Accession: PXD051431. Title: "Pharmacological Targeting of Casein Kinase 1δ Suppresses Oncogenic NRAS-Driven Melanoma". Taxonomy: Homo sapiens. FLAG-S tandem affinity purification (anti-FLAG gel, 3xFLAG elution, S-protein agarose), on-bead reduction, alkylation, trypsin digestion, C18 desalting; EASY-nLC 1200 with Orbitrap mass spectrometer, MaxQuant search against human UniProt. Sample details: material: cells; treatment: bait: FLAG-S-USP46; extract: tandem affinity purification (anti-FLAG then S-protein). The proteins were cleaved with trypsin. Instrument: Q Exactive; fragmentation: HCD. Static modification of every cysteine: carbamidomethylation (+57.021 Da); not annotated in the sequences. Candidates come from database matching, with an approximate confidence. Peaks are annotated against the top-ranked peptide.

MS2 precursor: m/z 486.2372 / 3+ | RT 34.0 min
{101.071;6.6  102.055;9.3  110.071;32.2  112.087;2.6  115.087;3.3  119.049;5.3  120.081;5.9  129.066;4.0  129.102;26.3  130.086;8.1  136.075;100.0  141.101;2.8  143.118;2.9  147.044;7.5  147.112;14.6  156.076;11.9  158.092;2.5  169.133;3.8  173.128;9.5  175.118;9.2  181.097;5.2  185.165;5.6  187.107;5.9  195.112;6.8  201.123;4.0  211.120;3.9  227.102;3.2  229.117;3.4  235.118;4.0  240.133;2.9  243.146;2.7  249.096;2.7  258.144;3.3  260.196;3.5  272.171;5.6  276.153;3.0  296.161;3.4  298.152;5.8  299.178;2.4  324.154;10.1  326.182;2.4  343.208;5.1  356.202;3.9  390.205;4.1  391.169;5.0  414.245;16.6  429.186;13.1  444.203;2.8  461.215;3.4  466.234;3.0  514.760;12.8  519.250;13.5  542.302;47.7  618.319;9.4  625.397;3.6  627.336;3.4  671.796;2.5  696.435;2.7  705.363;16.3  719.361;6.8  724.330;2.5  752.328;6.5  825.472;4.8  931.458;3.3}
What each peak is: y2 (187.107) | y3 (343.208) | y4 (414.245) | y5++ (243.146) | y6 (542.302) | y7 (705.363) | y9 (931.458) | y9++ (466.234) | y10++ (514.760) | b3 (429.186) | b6 (752.328) | y3-NH3 (326.182) | int(GA) (129.066) | int(PP) (195.112) | int(PE) (227.102) | int(HP) (235.118) | int(PPE) (324.154) | int(GAAR) (356.202) | int(HPPE) (461.215) | imm(Q) (101.071) | imm(E) (102.055) | imm(H) (110.071) | imm(R-NH3) (112.087) | imm(Y) (136.075)
Likeliest peptide: YQHPPEYGAARPA - confident
Molecular formula: C66H93N19O19
Precursor mass error: +0.2 ppm
Matched intensity: 58%
Bonds covered: 8 of 12
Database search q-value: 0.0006
From protein: Angiomotin (AMOT, Q4VCS5)
Location: 281-293
Stretches of unproven order: Y1-H3, P5-E6, P12-A13